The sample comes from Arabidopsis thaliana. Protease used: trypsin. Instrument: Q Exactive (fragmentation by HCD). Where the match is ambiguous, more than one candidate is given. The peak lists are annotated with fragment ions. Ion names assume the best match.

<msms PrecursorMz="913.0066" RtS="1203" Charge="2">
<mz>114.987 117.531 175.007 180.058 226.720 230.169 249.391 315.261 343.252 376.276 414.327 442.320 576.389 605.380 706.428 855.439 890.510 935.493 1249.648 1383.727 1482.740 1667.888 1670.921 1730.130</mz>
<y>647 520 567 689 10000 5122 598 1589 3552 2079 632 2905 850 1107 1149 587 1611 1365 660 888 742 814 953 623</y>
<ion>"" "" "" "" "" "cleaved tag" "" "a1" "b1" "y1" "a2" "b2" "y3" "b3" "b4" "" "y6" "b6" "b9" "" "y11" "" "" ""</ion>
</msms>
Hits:
1. (tmt)-LVYTNDQGETVK(tmt) (99%)
Modifications: a TMT 6/10/11-plex tag on the N-terminus and a TMT 6/10/11-plex tag on K12; Elemental formula: C75[13C]8H135N17[15N]2O26; Monoisotopic mass: 1824.0035 Da; Matched intensity: 58%; Cleavages seen: 7 of 11; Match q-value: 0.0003; Stretches of unproven order: N5-D6, Q7-E9, T10-V11